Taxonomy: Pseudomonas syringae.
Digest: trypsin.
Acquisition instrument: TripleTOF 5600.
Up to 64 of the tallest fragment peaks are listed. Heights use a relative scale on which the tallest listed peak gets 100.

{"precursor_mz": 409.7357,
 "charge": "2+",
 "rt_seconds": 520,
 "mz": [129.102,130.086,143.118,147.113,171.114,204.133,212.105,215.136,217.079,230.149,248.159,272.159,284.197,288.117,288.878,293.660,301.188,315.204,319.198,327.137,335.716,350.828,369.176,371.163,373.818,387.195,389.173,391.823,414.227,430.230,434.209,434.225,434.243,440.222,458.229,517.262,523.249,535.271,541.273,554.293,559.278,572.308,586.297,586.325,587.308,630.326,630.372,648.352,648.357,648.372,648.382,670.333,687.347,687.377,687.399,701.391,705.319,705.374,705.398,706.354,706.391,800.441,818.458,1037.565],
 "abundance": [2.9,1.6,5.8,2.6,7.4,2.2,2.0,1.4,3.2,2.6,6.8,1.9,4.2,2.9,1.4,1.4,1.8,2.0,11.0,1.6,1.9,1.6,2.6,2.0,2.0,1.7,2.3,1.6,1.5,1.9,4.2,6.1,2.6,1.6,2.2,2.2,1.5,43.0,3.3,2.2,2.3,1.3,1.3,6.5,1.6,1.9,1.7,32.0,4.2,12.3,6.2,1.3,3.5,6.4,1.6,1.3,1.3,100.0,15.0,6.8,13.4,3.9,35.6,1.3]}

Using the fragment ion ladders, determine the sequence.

With m/z 409.7357 and charge 2+, the precursor has a neutral mass of 817.457 Da.

Starting from water plus a proton (19.018), the y series reads from the C-terminus:
y1 147.113: +128.095 = K
y2 248.159: +101.046 = T
y3 319.198: +71.039 = A
y4 434.225: +115.027 = D
y5 535.271: +101.046 = T
y6 648.357: +113.086 = L/I
y7 705.374: +57.017 = G
The gap from the last y ion to the whole peptide (MH+) is 113.09, which corresponds to L/I

b series from the N-terminal end, starting value H+ (1.007):
b2 171.114: +170.107 = possibly A + V, or G + L/I (order not shown)
b3 284.197: +113.083 = L/I

The matching peptide is LGLTDATK; 817.455 Da is its calculated mass. The masses do not tell L from I, so that choice is not read from the ladders.

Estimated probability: 99%
Fragment annotation:
  705.374 y7
  535.271 y5
  818.458 precursor
  319.198 y3
  171.114 b2
  248.159 y2
  434.225 y4
  143.118 a2
  284.197 b3
  648.357 y6
  129.102 y1-18
  288.117 internal-TDA
  230.149 y2-18
  147.113 y1
  517.262 y5-18
  272.159 internal-GLT
  301.188 y3-18
  130.086 y1-17